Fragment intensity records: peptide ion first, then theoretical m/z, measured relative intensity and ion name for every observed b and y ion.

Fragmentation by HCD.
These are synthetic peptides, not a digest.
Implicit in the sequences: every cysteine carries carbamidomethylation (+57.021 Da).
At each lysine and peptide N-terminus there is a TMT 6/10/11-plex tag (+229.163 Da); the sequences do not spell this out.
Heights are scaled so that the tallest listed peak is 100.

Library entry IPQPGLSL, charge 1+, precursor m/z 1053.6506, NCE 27
[343.254, 49] b_1;[440.307, 3] b_2;[486.292, 100] y_5;[568.366, 52] b_3;[614.351, 2] y_6;[665.418, 1] b_4;[711.404, 100] y_7;[722.440, 4] b_5;[835.524, 14] b_6;[922.556, 7] b_7

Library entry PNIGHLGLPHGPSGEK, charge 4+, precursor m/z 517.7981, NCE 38
[373.716, 19] y_5++;[374.719, 64] b_5++;[376.276, 98] y_1;[402.227, 4] y_6++;[422.582, 4] b_10+++;[431.261, 13] b_6++;[441.266, 40] b_2;[441.589, 6] b_11+++;[459.772, 83] b_7++;[486.607, 4] y_12+++
[505.318, 39] y_2;[516.314, 53] b_8++;[519.282, 45] y_8++;[554.350, 21] b_3;[562.340, 42] y_3;[564.840, 6] b_9++;[604.335, 19] y_10++;[611.371, 100] b_4;[633.369, 9] b_10++;[649.372, 52] y_4
[660.877, 18] y_11++;[661.880, 6] b_11++;[746.425, 37] y_5;[748.430, 22] b_5;[803.446, 43] y_6;[861.514, 7] b_6;[918.536, 12] b_7;[940.505, 6] y_7;[1031.620, 10] b_8

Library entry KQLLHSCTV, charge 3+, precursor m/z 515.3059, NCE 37
[110.071, 31] immonium H;[118.086, 3] y_1;[219.134, 10] y_2;[294.218, 1] b_1++;[358.247, 9] b_2++;[379.165, 2] y_3;[414.789, 41] b_3++;[471.331, 100] b_4++;[539.860, 47] b_5++;[583.377, 22] b_6++
[587.428, 1] b_1;[663.392, 3] b_7++;[715.487, 2] b_2;[828.571, 4] b_3;[941.655, 6] b_4

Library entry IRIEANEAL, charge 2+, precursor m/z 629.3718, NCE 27
[132.102, 4] y_1;[203.139, 8] y_2;[343.254, 1] b_1;[371.245, 6] b_4++;[406.763, 2] b_5++;[463.785, 4] b_6++;[528.306, 59] b_7++;[563.825, 100] b_8++;[741.482, 2] b_4;[926.562, 2] b_6
[1055.605, 4] b_7;[1126.642, 3] b_8

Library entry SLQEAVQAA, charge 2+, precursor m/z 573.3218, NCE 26
[161.092, 9] y_2;[289.151, 8] y_3;[388.219, 1] y_4;[430.286, 2] b_2;[558.345, 7] b_3;[687.387, 35] b_4;[758.425, 100] b_5;[857.493, 72] b_6;[985.552, 17] b_7

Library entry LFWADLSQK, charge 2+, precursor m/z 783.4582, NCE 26
[343.254, 72] b_1;[376.276, 36] y_1;[490.323, 51] b_2;[504.334, 10] y_2;[591.366, 23] y_3;[676.402, 29] b_3;[704.450, 94] y_4;[747.439, 30] b_4;[819.477, 31] y_5;[862.466, 100] b_5
[890.514, 41] y_6;[975.550, 26] b_6;[1062.582, 13] b_7;[1076.594, 40] y_7;[1190.641, 11] b_8;[1223.662, 66] y_8

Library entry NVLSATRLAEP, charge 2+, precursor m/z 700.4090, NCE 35
[116.071, 14] y_1;[344.213, 32] b_1;[443.282, 25] b_2;[486.295, 23] b_7++;[542.837, 5] b_8++;[556.366, 21] b_3;[578.356, 15] b_9++;[585.336, 2] y_5;[642.877, 100] b_10++;[686.383, 3] y_6
[714.435, 14] b_5;[757.420, 4] y_7;[815.482, 5] b_6;[844.452, 16] y_8;[957.536, 18] y_9;[1056.605, 12] y_10;[1155.705, 1] b_9;[1284.747, 2] b_10